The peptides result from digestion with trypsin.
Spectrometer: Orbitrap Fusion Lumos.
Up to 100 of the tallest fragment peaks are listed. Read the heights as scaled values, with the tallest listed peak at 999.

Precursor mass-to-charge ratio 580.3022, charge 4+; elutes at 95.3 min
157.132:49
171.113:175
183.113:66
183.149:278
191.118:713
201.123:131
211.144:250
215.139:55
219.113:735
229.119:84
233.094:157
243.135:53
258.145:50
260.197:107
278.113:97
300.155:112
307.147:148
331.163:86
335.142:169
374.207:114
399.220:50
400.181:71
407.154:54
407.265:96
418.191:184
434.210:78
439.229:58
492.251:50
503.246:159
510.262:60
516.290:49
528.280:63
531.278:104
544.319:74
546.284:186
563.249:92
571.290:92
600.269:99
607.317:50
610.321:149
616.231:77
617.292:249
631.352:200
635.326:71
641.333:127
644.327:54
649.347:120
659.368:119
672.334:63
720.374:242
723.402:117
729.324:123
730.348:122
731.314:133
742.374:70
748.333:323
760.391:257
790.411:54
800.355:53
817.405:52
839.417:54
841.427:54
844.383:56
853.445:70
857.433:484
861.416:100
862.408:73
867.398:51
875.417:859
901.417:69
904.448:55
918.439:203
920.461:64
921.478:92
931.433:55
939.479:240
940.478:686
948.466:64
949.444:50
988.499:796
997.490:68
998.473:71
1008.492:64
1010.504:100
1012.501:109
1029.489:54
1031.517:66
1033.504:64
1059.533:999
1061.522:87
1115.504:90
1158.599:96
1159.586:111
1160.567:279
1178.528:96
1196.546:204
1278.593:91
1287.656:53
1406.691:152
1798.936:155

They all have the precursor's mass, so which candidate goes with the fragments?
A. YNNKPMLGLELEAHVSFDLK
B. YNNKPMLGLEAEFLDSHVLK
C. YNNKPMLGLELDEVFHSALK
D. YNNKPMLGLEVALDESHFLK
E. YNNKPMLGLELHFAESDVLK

YNNKPMLGLEVALDESHFLK, option D. Matched b and y ions per candidate: 12 for A, 12 for B, 12 for C, 19 for D and 12 for E.

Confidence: 99%
Fragment ions: {"260.197": "y2", "278.113": "b2", "300.155": "b5-H2O²⁺", "399.220": "internal-GLEV", "407.265": "y3", "544.319": "y4", "571.290": "y10-NH3²⁺", "600.269": "b5-NH3", "617.292": "b5", "631.352": "y5", "635.326": "y11-H2O²⁺", "644.327": "y11²⁺", "720.374": "y13-H2O²⁺", "731.314": "b6-NH3", "742.374": "y6-H2O", "748.333": "b6", "760.391": "y6", "844.383": "b7-NH3", "861.416": "b7", "875.417": "y7", "901.417": "b8-NH3", "918.439": "b8", "988.499": "y8", "1012.501": "y18-NH3²⁺", "1031.517": "b9", "1059.533": "y9", "1158.599": "y10", "1159.586": "precursor²⁺", "1160.567": "b10", "1287.656": "y11", "1798.936": "y16"}